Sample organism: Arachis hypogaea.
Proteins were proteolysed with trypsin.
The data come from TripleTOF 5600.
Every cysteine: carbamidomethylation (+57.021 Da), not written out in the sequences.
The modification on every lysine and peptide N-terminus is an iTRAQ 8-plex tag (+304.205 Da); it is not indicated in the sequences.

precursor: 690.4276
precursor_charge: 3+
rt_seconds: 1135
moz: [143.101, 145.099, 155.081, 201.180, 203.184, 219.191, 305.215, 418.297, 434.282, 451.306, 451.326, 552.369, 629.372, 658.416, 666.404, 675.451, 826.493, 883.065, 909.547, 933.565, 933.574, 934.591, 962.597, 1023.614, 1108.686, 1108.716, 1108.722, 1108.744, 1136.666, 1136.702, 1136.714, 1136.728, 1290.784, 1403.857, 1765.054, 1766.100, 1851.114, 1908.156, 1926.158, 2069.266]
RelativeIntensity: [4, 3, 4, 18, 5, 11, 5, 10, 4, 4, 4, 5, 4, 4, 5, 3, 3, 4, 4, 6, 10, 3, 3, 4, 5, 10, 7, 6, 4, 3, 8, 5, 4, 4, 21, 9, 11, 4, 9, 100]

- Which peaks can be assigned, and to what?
  451.33: y1; 552.37: y2; 666.40: y3; 933.57: y6; 826.49: y13^2+; 418.30: b1; 675.45: b3; 1023.61: b7; 1136.71: b8; 1290.78: b10; 1403.86: b11; 658.42: b3-NH3; 909.55: b6-NH3; 1108.72: a8; 2069.27: parent; 305.22: intact tag

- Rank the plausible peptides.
  ITRPPGPIPGINTK [secure]

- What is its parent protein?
  lactoylglutathione lyase (Ahy_A01g000788, A0A445EL39), residues 242 to 255 (other genes whose proteins hold it: 1).

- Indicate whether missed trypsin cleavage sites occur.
  No missed cleavages.

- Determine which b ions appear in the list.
  b1, b3, b7, b8, b10 and b11.

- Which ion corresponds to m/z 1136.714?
  The peak at m/z 1136.714 comes from b8, that is, the first 8 residues (ITRPPGPI), charge 1+.